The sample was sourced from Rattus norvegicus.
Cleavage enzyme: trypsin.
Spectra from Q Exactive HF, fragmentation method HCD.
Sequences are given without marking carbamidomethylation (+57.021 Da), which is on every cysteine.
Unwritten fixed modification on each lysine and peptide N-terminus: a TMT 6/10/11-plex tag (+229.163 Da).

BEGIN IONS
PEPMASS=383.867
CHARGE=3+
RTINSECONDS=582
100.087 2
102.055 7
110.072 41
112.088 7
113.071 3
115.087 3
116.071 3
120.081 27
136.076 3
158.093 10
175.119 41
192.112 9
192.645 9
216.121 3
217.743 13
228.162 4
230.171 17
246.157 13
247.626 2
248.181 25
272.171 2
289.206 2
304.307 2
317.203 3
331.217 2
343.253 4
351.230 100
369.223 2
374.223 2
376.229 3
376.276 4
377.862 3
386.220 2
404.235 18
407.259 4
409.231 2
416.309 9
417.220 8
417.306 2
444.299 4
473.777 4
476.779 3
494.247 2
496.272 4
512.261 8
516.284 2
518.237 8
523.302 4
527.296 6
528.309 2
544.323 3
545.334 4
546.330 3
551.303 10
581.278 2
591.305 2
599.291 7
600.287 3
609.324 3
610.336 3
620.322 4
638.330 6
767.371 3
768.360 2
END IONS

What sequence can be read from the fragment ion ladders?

Precursor m/z 383.867, charge 3+, neutral mass 1148.579 Da.

With water plus a proton (19.018) as the starting point, the y ladder from the C-terminus reads:
y1 175.119: +156.101 = R
y2 246.157: +71.038 = A
y4 512.261: +266.104 = a gap, perhaps E + H
y5 599.291: +87.030 = S
What remains between the final y ion and the whole peptide (MH+)? 550.30 = a gap that this step does not resolve

b series, read from the N-terminus, beginning at a proton (1.007):
b1 317.203: +316.196 = S with the terminal +229.16
b2 404.235: +87.032 = S
b3 551.303: +147.068 = F
b4 638.330: +87.027 = S

Putting the steps together: SSFS[266.104]AR. This is not a full sequence.

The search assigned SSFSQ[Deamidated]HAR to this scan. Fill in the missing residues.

266.104 Da is Q[Deamidated]H, whose residues add up to 266.102.
Calculated mass 1148.578 Da; observed 1148.579 Da.

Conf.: secure, 99%
Labelled peaks:
| m/z | ion |
|---|---|
| 175.119 | y1 |
| 246.157 | y2 |
| 192.112 | y3(2+) |
| 512.261 | y4 |
| 599.291 | y5 |
| 317.203 | b1 |
| 404.235 | b2 |
| 551.303 | b3 |
| 638.330 | b4 |
| 158.093 | y1-17 |
| 494.247 | y4-18 |
| 581.278 | y5-18 |
| 386.220 | b2-18 |
| 620.322 | b4-18 |
| 289.206 | a1 |
| 377.862 | p-18(3+) |
| 110.072 | imm H |
| 112.088 | imm R-17 |
| 120.081 | imm F |
| 230.171 | whole tag |